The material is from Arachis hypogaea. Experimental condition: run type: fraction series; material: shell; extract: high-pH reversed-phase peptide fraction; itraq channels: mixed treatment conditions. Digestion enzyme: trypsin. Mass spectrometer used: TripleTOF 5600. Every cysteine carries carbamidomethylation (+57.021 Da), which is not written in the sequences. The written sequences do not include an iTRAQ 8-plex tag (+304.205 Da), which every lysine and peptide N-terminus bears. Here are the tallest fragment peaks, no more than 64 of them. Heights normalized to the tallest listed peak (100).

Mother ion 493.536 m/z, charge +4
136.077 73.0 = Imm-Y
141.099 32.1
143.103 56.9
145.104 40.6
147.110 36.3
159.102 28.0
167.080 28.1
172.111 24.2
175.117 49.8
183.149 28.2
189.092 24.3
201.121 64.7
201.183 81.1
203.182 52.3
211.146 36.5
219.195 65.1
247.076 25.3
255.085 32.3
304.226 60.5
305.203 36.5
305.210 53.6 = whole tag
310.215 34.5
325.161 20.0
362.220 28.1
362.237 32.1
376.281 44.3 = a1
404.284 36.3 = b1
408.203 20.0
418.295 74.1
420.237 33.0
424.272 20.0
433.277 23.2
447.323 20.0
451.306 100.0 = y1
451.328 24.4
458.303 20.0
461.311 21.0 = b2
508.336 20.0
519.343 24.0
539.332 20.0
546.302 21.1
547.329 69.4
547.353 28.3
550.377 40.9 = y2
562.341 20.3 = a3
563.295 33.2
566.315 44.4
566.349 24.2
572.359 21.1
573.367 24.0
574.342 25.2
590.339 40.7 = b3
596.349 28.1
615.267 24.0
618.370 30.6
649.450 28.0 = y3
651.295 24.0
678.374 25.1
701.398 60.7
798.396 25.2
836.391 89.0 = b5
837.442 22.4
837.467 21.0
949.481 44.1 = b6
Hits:
#1 VGEMDIYPLVVK: probable, 90%
PTMs: only the fixed ones | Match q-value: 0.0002 | Species: Arachis hypogaea | Precursor neutral mass: 1970.115 Da | Order not fixed by the main ion series: M4-D5, Y7-L9